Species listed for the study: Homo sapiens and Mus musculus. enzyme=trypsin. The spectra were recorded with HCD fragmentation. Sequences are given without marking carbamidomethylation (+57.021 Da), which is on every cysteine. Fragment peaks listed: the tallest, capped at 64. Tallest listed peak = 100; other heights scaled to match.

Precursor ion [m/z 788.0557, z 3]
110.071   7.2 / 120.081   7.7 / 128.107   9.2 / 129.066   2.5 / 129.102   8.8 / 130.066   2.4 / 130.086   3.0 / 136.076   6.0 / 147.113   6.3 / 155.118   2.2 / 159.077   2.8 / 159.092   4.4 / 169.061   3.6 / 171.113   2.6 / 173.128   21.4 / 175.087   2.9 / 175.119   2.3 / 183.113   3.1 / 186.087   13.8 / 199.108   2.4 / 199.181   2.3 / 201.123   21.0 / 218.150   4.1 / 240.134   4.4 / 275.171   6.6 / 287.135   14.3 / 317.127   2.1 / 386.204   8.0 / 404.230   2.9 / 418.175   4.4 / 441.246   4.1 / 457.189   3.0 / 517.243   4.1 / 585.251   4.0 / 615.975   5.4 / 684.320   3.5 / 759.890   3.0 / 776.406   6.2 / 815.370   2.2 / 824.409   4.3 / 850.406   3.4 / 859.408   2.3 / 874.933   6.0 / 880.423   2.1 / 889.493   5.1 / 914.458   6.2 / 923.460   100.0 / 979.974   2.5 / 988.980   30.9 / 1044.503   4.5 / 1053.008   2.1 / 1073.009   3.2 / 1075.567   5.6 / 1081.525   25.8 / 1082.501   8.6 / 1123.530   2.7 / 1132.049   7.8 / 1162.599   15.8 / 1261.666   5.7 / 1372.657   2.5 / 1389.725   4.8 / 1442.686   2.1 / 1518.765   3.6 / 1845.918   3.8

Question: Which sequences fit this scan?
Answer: VTGQMPTEEQVSWLSREWAK (prob. 99%)

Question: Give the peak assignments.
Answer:
129.102 → y1-H2O
130.086 → y1-NH3
147.113 → y1
159.077 → internal TG
159.092 → immonium W
171.113 → internal PT-CO
173.128 → a2
183.113 → b2-H2O
186.087 → internal GQ
199.108 → internal PT
201.123 → b2
218.150 → y2
240.134 → b3-H2O
287.135 → internal TGQ
317.127 → internal GQM
386.204 → b4
404.230 → y3
418.175 → internal TGQM
457.189 → internal PTEE
517.243 → b5
585.251 → internal PTEEQ
684.320 → internal PTEEQV
759.890 → y12^2
776.406 → y6
824.409 → y13^2
874.933 → y14^2
889.493 → y7
914.458 → y15-H2O^2
923.460 → y15^2
979.974 → b17^2
988.980 → y16^2
1044.503 → y17-NH3^2
1053.008 → y17^2
1073.009 → b18^2
1075.567 → y8
1081.525 → y18^2
1123.530 → y19-NH3^2
1132.049 → y19^2
1162.599 → y9
1261.666 → y10
1389.725 → y11
1518.765 → y12
1845.918 → y15

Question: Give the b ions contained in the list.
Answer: b2, b4, b5, b17 and b18.